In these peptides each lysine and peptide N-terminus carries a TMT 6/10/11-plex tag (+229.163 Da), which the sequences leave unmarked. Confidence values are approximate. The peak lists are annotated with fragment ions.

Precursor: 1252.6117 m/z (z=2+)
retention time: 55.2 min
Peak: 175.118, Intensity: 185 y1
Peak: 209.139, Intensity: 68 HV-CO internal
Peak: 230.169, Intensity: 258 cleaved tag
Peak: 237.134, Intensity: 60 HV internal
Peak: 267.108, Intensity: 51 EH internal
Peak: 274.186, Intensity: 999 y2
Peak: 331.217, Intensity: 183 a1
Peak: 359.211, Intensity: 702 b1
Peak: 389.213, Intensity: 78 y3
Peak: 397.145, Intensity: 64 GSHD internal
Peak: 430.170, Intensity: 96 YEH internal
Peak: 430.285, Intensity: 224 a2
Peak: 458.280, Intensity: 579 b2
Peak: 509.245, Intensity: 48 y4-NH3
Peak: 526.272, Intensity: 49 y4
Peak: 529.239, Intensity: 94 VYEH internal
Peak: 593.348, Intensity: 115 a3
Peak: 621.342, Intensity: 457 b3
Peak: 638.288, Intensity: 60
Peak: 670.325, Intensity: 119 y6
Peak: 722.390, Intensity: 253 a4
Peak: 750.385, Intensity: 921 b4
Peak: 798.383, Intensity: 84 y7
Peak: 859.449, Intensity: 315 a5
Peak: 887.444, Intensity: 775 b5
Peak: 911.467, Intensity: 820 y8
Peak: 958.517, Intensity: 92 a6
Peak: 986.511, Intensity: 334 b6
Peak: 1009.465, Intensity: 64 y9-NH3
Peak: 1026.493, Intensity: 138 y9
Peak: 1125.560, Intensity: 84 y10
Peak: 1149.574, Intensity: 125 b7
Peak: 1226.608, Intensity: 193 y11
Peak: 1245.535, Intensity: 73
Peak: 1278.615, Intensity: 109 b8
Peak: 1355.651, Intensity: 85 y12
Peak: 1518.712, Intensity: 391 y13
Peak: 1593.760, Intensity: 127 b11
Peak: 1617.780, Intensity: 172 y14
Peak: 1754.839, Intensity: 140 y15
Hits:
  EVYEHVYETVDIQGSHDVR (0.99)
Modifications: only the fixed ones | Formula: C107[13C]4H167N28[15N]O37 | Calculated mass: 2503.2182 Da | Bonds covered: 17 of 18 | Source protein: Protein lin-7 homolog (veli, Q8IMT8) | Measured neutral mass: 2503.209 Da

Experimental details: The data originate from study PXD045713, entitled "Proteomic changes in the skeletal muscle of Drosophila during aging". The sample under study is from Drosophila melanogaster. Experimental condition: run type: fraction series; strain: w1118; material: thorax (skeletal muscle), male; mixed conditions: age 1 week and 8 weeks; fraction: 2. Digestion protease: trypsin. Mass spectrometer Orbitrap Fusion, fragmentation HCD.